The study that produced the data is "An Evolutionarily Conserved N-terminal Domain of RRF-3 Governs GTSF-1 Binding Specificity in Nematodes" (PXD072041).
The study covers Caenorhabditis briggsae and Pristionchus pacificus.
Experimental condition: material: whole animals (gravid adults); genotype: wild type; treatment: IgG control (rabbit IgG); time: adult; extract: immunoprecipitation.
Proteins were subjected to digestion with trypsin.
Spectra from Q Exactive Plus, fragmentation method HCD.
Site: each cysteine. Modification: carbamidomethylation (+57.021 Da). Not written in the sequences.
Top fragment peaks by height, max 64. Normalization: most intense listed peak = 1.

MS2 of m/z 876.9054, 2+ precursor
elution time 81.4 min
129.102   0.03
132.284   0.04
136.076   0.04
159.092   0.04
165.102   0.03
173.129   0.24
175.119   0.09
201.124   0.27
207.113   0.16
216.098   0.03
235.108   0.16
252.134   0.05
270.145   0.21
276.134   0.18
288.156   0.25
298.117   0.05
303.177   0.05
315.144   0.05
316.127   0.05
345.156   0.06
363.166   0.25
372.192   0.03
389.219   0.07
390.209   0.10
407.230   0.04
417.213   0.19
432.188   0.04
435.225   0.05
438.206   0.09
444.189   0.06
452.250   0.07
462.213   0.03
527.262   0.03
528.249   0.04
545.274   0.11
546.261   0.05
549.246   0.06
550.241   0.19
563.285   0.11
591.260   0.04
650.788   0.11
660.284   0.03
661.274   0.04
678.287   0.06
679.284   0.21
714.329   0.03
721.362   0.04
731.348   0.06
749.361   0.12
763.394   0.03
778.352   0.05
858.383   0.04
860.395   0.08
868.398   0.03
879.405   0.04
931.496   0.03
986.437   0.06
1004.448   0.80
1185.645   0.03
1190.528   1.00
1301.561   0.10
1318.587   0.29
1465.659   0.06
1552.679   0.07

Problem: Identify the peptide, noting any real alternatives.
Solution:
1. SLSFQWEPVECSQR: 99%

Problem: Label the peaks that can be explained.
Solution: 159.092 -> imm. W, 173.129 -> a2, 175.119 -> y1, 201.124 -> b2, 207.113 -> internal-SF-CO, 216.098 -> internal-SQ, 235.108 -> internal-SF, 270.145 -> b3-H2O, 276.134 -> internal-FQ, 288.156 -> b3, 298.117 -> internal-WE-H2O, 303.177 -> y2, 315.144 -> internal-QW, 316.127 -> internal-WE, 345.156 -> internal-SFQ-H2O, 363.166 -> internal-SFQ, 390.209 -> y3, 407.230 -> a4, 417.213 -> b4-H2O, 435.225 -> b4, 438.206 -> y7²⁺, 444.189 -> internal-QWE, 462.213 -> internal-FQW, 545.274 -> b5-H2O, 546.261 -> b5-NH3, 549.246 -> internal-SFQW, 550.241 -> y4, 563.285 -> b5, 591.260 -> internal-FQWE, 650.788 -> y10-H2O²⁺, 661.274 -> y5-H2O, 679.284 -> y5, 731.348 -> b6-H2O, 749.361 -> b6, 778.352 -> y6, 858.383 -> y7-NH3, 860.395 -> b7-H2O, 868.398 -> prec-NH3²⁺, 986.437 -> y8-H2O, 1004.448 -> y8, 1190.528 -> y9, 1301.561 -> y10-NH3, 1318.587 -> y10, 1465.659 -> y11, 1552.679 -> y12

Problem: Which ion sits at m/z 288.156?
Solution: The ion b3 gives the peak at m/z 288.156; it corresponds to the first 3 residues (SLS), charge 1+.

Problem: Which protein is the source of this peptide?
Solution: Fibronectin type-III domain-containing protein (WBGene00107389, A0A8R1UDF7, Pristionchus pacificus), residues 1896 to 1909.